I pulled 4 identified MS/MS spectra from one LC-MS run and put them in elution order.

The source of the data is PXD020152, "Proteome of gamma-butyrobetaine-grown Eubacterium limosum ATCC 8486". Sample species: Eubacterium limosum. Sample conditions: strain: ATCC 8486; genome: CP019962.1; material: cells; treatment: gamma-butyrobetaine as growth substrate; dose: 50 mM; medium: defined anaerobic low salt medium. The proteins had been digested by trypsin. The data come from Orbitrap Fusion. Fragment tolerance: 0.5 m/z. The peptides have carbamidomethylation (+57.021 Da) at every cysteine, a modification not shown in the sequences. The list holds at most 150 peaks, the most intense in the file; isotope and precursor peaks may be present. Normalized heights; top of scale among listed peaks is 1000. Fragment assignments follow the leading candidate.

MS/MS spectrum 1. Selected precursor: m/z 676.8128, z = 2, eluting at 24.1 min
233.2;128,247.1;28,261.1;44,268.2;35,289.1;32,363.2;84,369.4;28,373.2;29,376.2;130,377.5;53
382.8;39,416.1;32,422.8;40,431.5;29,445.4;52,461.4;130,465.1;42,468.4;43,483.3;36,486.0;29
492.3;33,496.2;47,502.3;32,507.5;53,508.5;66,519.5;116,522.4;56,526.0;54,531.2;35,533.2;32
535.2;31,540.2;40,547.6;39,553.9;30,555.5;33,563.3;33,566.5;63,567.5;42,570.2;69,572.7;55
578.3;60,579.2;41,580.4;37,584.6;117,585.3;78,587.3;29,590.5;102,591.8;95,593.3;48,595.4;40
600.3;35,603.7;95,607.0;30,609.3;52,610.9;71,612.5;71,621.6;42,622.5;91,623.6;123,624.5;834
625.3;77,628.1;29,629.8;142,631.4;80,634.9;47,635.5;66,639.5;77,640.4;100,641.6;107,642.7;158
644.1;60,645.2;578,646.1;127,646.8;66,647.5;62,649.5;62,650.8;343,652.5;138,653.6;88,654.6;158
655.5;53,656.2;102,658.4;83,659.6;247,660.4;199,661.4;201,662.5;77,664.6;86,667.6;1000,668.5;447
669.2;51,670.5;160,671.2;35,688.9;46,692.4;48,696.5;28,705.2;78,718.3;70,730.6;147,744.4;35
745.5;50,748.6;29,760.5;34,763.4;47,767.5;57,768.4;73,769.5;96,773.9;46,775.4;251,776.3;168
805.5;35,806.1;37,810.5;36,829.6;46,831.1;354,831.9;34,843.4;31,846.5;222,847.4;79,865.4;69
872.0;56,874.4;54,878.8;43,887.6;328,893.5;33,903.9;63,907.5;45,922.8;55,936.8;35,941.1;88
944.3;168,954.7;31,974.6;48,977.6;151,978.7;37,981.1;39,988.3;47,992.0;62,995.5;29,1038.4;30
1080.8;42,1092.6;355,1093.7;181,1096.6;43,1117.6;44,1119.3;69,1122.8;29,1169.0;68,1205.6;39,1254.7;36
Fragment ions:
  461.4 y5
  590.5 y6
  661.4 y7
  775.4 y8
  846.5 y9
  977.6 y10
  1092.6 y11
  1205.6 y12
  376.2 b3
  578.3 b5
  692.4 b6
  763.4 b7
  745.5 b7-H2O
  874.4 b8-H2O
  1117.6 b11-H2O
  233.2 a2
  667.6 precursor-H2O++
  662.5 y7 iso1
  847.4 y9 iso1
  978.7 y10 iso1
  1093.7 y11 iso1
Assignment: M[Oxidation]IDMANAEVGSAK
Confidence: 99%

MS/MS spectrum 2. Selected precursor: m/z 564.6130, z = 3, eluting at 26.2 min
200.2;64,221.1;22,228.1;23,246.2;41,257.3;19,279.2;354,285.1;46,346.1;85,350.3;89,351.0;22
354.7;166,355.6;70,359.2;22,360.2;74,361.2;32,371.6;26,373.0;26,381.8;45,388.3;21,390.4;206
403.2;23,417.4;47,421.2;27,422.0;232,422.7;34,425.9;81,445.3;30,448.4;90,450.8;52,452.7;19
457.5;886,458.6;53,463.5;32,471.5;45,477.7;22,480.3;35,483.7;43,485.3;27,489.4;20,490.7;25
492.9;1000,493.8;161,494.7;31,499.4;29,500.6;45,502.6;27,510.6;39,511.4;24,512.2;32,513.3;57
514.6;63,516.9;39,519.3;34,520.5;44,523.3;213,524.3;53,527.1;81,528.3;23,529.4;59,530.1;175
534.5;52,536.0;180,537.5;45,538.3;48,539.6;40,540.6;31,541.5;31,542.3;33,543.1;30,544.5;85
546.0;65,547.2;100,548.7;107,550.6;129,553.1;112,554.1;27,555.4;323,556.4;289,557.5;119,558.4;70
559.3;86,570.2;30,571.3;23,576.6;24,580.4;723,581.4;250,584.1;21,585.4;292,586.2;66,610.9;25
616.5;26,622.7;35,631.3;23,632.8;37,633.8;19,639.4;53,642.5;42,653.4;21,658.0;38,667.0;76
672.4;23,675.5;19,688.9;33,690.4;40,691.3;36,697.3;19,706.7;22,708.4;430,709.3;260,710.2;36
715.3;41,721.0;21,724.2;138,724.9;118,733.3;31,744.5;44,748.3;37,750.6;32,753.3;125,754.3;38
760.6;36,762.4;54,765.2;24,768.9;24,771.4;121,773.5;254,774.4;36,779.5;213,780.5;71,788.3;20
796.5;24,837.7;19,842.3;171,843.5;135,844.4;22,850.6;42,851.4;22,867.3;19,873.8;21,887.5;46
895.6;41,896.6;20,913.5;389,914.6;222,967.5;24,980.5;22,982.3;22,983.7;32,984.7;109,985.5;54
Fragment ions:
  246.2 y2
  360.2 y3
  523.3 y4
  580.4 y5
  708.4 y6
  354.7 y6++
  779.5 y7
  390.4 y7++
  425.9 y8++
  513.3 b5
  771.4 b7
  842.3 b8
  422.0 b8++
  913.5 b9
  457.5 b9++
  492.9 b10++
  585.4 b12++
  724.2 b14++
  773.5 b15++
  448.4 b9-H2O++
  524.3 y4 iso1
  581.4 y5 iso1
  709.3 y6 iso1
  780.5 y7 iso1
  914.6 b9 iso1
Assignment: VGLNEEEAAAQGYNVK
Confidence: 99%

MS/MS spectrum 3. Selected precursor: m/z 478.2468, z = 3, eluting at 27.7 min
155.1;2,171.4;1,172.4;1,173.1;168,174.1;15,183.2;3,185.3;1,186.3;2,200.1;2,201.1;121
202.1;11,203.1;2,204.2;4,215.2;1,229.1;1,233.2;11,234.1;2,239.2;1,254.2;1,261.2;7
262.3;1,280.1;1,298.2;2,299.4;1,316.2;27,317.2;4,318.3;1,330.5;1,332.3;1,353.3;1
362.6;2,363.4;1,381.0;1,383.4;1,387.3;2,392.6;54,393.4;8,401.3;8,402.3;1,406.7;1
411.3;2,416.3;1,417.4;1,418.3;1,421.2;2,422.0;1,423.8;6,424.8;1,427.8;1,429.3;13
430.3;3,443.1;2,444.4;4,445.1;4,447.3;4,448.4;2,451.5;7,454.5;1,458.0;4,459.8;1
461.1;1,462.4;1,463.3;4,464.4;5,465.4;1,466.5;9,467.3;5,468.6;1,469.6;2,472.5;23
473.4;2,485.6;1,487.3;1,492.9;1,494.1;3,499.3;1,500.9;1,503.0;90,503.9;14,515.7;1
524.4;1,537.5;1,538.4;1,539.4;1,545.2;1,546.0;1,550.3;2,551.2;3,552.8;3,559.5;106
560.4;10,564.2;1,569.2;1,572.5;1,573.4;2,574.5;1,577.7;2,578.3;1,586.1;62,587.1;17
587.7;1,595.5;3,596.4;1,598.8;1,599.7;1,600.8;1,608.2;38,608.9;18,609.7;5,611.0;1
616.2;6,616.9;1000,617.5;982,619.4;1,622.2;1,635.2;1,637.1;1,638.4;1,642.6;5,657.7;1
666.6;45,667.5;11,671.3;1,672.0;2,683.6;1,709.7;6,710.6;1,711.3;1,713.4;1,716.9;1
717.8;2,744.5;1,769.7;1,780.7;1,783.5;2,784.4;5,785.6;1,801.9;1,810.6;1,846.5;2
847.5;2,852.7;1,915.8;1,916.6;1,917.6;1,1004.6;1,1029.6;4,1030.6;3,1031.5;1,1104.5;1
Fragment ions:
  503.0 y9++
  559.5 y10++
  616.9 y11++
  666.6 y12++
  201.1 b2
  316.2 b3
  173.1 a2
  472.5 precursor-H2O+++
Assignment: TVDLGTHNMFIGK
Confidence: 90%

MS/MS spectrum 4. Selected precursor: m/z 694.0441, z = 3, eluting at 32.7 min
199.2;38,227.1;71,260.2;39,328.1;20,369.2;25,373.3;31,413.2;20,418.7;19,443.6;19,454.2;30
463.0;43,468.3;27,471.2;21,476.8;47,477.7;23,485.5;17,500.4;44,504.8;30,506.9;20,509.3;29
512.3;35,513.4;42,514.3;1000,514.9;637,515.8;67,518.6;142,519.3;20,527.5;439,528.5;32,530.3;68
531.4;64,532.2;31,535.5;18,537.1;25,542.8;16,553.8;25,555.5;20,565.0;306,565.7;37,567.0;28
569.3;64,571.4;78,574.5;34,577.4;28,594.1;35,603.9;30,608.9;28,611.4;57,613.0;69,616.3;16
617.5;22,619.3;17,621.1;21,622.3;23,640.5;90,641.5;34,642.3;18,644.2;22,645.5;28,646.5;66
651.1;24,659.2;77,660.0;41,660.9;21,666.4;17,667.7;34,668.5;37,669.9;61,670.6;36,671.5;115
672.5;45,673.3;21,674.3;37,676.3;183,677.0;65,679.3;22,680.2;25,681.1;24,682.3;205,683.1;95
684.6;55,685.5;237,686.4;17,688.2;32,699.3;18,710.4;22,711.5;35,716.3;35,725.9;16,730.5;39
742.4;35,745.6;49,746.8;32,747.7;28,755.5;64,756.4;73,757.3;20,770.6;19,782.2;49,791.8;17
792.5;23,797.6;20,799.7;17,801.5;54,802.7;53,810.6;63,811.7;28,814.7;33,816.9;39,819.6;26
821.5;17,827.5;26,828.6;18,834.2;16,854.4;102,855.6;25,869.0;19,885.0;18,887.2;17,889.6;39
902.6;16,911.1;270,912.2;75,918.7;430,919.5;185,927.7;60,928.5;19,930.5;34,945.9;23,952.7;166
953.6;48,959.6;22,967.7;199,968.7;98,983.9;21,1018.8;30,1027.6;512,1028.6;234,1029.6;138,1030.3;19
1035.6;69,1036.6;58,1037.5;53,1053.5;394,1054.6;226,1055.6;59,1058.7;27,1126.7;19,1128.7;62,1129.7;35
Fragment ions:
  260.2 y2
  373.3 y3
  730.5 y6
  801.5 y7
  930.5 y8
  1027.6 y9
  514.3 y9++
  1128.7 y10
  565.0 y10++
  500.4 b5
  571.4 b6
  685.5 b7
  742.4 b8
  952.7 b10
  1053.5 b11
  527.5 b11++
  640.5 b13++
  676.3 b14++
  854.4 b17++
  911.1 b18++
  967.7 b19++
  918.7 y18-H2O++
  518.6 b11-H2O++
  686.4 b7 iso1
  953.6 b10 iso1
  1028.6 y9 iso1
  1054.6 b11 iso1
  1129.7 y10 iso1
Assignment: IISEGANGPLTPEADEILIK
Confidence: 99%